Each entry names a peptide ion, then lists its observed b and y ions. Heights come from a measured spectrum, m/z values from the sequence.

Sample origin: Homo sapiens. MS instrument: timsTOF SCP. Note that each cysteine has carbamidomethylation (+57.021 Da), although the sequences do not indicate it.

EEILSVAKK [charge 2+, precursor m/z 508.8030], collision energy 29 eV
[
[259.092]=86 [b2]
[275.208]=77 [y2]
[346.245]=41 [y3]
[372.177]=88 [b3]
[445.313]=63 [y4]
[532.345]=100 [y5]
[645.429]=73 [y6]
[758.513]=46 [y7]
[870.493]=38 [b8]
[887.556]=29 [y8]
]

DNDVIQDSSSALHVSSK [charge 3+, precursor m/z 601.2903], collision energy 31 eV
[
[230.077]=59 [b2]
[345.104]=55 [b3]
[420.245]=6 [y4]
[444.173]=38 [b4]
[458.248]=69 [y9++]
[557.257]=40 [b5]
[557.304]=46 [y5]
[559.278]=100 [y11++]
[623.307]=61 [y12++]
[670.388]=41 [y6]
[679.849]=52 [y13++]
[729.383]=58 [y14++]
[741.425]=26 [y7]
[828.457]=14 [y8]
[915.489]=31 [y9]
[1117.548]=55 [y11]
]

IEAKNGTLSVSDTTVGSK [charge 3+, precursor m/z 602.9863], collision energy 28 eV
[
[291.166]=100 [y3]
[390.235]=66 [y4]
[490.748]=67 [y10++]
[491.282]=70 [y5]
[592.330]=59 [y6]
[707.357]=52 [y7]
[782.912]=34 [y16++]
[794.389]=77 [y8]
[847.434]=93 [y17++]
[980.490]=47 [y10]
]

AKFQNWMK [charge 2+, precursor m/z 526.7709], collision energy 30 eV
[
[278.153]=39 [y2]
[347.208]=50 [b3]
[464.233]=58 [y3]
[578.276]=62 [y4]
[589.309]=40 [b5]
[706.334]=89 [y5]
[775.389]=38 [b6]
[853.403]=100 [y6]
[981.497]=55 [y7]
]

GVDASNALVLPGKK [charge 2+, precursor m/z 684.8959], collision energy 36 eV
[
[272.124]=59 [b3]
[332.229]=48 [y3]
[343.161]=50 [b4]
[429.282]=85 [y4]
[430.193]=31 [b5]
[542.366]=100 [y5]
[544.236]=43 [b6]
[615.273]=19 [b7]
[641.434]=42 [y6]
[728.357]=36 [b8]
[754.519]=43 [y7]
[825.556]=24 [y8]
[827.426]=34 [b9]
[939.599]=28 [y9]
[940.510]=21 [b10]
[1026.631]=24 [y10]
[1097.668]=20 [y11]
[1212.695]=22 [y12]
]

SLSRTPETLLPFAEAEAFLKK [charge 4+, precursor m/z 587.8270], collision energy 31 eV
[
[275.208]=66 [y2]
[388.292]=35 [y3]
[436.727]=66 [b8++]
[493.269]=52 [b9++]
[535.360]=43 [y4]
[545.304]=63 [b5]
[577.316]=62 [y10++]
[598.338]=53 [b11++]
[606.397]=55 [y5]
[625.843]=100 [y11++]
[682.385]=79 [y12++]
[735.440]=13 [y6]
[771.400]=33 [b7]
[806.477]=49 [y7]
[872.447]=34 [b8]
[935.520]=43 [y8]
[985.531]=45 [b9]
[1006.557]=53 [y9]
[1153.625]=26 [y10]
]